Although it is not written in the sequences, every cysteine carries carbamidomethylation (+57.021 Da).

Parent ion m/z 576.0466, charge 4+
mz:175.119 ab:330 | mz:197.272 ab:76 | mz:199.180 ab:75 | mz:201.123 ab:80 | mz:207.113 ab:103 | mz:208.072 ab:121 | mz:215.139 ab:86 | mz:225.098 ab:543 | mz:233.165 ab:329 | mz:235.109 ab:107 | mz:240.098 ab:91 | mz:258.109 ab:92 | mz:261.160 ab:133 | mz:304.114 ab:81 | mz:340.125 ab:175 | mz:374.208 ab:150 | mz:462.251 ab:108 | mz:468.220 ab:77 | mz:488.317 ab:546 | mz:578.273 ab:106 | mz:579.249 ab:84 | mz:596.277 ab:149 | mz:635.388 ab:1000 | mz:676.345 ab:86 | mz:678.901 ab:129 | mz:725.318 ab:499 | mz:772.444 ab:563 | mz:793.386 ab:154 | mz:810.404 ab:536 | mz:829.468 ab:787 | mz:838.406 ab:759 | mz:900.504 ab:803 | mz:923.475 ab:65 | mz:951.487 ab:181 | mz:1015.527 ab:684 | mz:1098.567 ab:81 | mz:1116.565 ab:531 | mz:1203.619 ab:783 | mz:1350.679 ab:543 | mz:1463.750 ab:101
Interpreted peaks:
y_5 635.39
y_8 900.50
y_7 829.47
y_11 1203.62
b_7 838.41
y_9 1015.53
y_6 772.44
y_4 488.32
b_2 225.10
y_12 1350.68
a_7 810.40
y_10 1116.57
b_6 725.32
y_1 175.12
LF-CO internal 233.17
b_8 951.49
b_3 340.13
b_5 596.28
LF internal 261.16
FS internal 235.11
b_5-H2O 578.27
FS-CO internal 207.11
y_13 1463.75
QE internal 258.11
QE-H2O internal 240.10
b_5-NH3 579.25
b_9 1098.57
STD internal 304.11
SL internal 201.12
b_4 468.22
Putative peptide: SHDKQEILFSTDAGHFSLIR (very strong)
PTMs: none
Chemical formula: C102H157N29O32
Calculated monoisotopic mass: 2300.1549 Da
Share of listed intensity explained: 91%
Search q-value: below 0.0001
Source protein: CDP-diacylglycerol--serine O-phosphatidyltransferase (SMACR_03504, A0A8S8ZGI6)
Position in protein: 31-50
Taxon: Sordaria macrospora
Residues whose order the peaks leave open: S1-H2, S17-I19

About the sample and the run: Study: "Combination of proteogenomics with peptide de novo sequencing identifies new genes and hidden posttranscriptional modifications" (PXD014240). The analysed material came from Sordaria macrospora. The sample: strain: R19027 (wild type); genotype: wild type; genome: PRJNA391581; material: mycelium; time: 7 days; medium: BMM liquid medium; method: trypsin digestion, pH 8. Proteolysis: trypsin.